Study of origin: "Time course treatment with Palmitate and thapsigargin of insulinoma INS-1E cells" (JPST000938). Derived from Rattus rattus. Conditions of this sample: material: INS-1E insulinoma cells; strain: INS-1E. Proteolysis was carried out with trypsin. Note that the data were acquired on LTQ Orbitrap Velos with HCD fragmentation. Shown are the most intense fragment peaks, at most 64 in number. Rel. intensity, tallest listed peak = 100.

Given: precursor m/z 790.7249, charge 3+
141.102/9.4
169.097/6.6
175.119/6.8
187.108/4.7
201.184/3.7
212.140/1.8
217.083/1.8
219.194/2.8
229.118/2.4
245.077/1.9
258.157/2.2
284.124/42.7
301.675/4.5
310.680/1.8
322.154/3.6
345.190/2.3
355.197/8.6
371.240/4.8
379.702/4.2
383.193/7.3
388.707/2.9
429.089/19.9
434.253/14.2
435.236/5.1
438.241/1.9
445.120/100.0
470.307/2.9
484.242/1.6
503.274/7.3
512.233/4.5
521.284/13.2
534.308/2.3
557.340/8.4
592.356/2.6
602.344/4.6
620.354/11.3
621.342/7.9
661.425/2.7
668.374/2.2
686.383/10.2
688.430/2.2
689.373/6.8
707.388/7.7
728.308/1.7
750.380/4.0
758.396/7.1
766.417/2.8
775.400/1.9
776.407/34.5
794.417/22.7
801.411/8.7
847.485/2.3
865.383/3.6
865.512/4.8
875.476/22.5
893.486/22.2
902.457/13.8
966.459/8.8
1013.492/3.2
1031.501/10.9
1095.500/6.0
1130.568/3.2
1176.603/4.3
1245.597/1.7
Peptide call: (+304.21)-ESVSSVPADVETDESVLM(+15.99)R
Posterior probability: 99%
Alternative assignments: none
Modified residues: an iTRAQ 8-plex tag on the N-terminus and oxidation on M18 | Theoretical neutral mass: 2369.1575 Da | Share of listed intensity explained: 63% | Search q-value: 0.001
Peak annotations: 175.12 [y1] | 322.15 [y2] | 435.24 [y3] | 534.31 [y4] | 621.34 [y5] | 750.38 [y6] | 966.46 [y8] | 1095.50 [y9] | 434.25 [b1] | 521.28 [b2] | 620.35 [b3] | 707.39 [b4] | 794.42 [b5] | 893.49 [b6] | 1176.60 [b9] | 258.16 [y2-CH4SO] | 371.24 [y3-CH4SO] | 470.31 [y4-CH4SO] | 557.34 [y5-CH4SO] | 686.38 [y6-CH4SO] | 801.41 [y7-CH4SO] | 902.46 [y8-CH4SO] | 1031.50 [y9-CH4SO] | 1130.57 [y10-CH4SO] | 1245.60 [y11-CH4SO] | 503.27 [b2-H2O] | 602.34 [b3-H2O] | 689.37 [b4-H2O] | 776.41 [b5-H2O] | 875.48 [b6-H2O] | 592.36 [a3] | 766.42 [a5] | 284.12 [PAD internal] | 355.20 [SVPA internal] | 383.19 [VPAD internal] | 512.23 [PADVE internal]